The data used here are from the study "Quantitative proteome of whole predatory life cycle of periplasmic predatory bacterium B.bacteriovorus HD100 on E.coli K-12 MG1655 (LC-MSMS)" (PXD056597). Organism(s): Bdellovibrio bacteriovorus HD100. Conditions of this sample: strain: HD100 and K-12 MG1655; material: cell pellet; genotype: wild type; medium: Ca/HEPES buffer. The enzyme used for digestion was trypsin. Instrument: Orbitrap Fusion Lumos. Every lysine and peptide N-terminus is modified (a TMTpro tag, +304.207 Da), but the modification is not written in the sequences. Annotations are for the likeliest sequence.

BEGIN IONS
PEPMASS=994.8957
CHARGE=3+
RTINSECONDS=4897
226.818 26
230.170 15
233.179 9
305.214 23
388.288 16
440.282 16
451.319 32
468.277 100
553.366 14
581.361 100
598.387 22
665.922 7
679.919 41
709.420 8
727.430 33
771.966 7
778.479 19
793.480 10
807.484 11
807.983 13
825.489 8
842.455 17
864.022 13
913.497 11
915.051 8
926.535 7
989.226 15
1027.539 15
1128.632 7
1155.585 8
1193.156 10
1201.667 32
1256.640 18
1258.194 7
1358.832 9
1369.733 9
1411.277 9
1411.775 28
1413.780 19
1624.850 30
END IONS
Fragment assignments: 451.319 = y1 +K, 598.387 = y2 +F, 727.430 = y3 +E, 842.455 = y4 +D, 913.497 = y5 +A, 1027.539 = y6 +N, 1155.585 = y7 +Q, 1256.640 = y8 +T, 1369.733 = y9 +L, 1624.850 = y12 +PSA, 1201.667 = y16++, 1258.194 = y17++ +I, 468.277 = b1 +Y, 581.361 = b2 +I, 825.489 = b4 +PF, 926.535 = b5 +T, 1358.832 = b6 +K, 679.919 = b6++, 771.966 = b8++ +PS, 807.484 = b9++ +A, 864.022 = b10++ +L, 1128.632 = b15++, 1193.156 = b16++ +E, 709.420 = y3-H2O, 440.282 = a1, 553.366 = a2, 989.226 = precursor-NH3+++, 778.479 = int. PFTK, 305.214 = intact tag, 807.983 = b9++ isotope
Putative peptide: YIPFTKPSALTQNADEFK
Certainty: very high
Modified residues: only the fixed ones; Calculated monoisotopic mass: 2981.6684 Da; Precursor error: -1.0 ppm; Matched intensity: 82%; Backbone bonds with an ion: 15 of 17; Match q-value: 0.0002; Protein's organism: Bdellovibrio bacteriovorus; Residues whose order the peaks leave open: P3-F4, P7-S8